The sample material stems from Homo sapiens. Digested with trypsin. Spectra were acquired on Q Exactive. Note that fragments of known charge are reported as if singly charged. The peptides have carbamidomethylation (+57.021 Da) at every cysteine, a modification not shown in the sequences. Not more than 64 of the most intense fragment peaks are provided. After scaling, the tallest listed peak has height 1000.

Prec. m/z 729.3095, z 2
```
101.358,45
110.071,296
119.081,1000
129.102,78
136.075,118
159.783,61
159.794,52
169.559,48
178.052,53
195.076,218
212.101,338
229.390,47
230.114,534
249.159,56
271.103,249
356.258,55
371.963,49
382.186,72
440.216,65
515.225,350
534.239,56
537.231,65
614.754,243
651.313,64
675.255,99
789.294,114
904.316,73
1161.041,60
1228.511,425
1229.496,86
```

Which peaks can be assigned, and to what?
110.071 H immonium
212.101 b2-H2O
230.114 b2
271.103 y2
382.186 int. PFH
440.216 int. PNLD
515.225 y4
614.754 y10++
651.313 b6-H2O
675.255 y5
789.294 y6
904.316 y7
1228.511 y10

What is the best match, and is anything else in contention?
TQPNLDNCPFHD [firm]

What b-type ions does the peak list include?
b2.

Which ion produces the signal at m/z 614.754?
At m/z 614.754 the ion is y10++, which denotes the last 10 residues (PNLDNCPFHD), charge 2+.

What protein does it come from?
Cystatin-C (CST3, P01034), residues 102 to 113.